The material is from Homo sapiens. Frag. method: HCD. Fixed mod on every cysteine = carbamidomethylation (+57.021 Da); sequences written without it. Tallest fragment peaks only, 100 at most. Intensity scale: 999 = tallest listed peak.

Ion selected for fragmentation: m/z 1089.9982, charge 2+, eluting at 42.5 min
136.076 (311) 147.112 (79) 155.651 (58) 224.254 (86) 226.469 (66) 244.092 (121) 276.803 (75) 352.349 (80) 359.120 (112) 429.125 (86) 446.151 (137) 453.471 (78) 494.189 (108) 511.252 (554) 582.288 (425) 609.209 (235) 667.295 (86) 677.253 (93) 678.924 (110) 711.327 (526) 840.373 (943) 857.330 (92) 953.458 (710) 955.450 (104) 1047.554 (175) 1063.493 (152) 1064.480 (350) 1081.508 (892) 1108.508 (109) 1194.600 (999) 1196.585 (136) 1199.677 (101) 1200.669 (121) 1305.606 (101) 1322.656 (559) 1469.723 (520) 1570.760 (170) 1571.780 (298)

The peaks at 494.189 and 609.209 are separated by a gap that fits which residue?
The distance between the peaks is 115.020, which fits the residue mass of aspartate (D), 115.027.

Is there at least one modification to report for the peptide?
No modification to report.

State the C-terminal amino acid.
Residue: lysine (K).

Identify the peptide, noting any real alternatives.
YSNEDTFQLQIEEAGGSYK
Chance of being right: 0.99
Next best: -

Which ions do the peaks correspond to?
147.112 = y1+ +K, 511.252 = y5+, 582.288 = y6+ +A, 711.327 = y7+ +E, 840.373 = y8+ +E, 953.458 = y9+ +I, 1081.508 = y10+ +Q, 1194.600 = y11+ +L, 1322.656 = y12+ +Q, 1469.723 = y13+ +F, 1570.760 = y14+ +T, 494.189 = b4+, 609.209 = b5+ +D, 857.330 = b7+ +TF, 1064.480 = y10-NH3+, 244.092 = internal NE, 359.120 = internal NED, 446.151 = internal SNED, 136.076 = immonium Y

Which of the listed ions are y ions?
y1, y5, y6, y7, y8, y9, y10, y11, y12, y13 and y14.

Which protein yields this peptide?
Grainyhead-like protein 1 homolog (GRHL1, Q9NZI5), residues 594 to 612.

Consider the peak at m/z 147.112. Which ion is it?
The ion at m/z 147.112 is y1+, corresponding to the last residue (K), charge 1+.

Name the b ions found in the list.
b4, b5 and b7.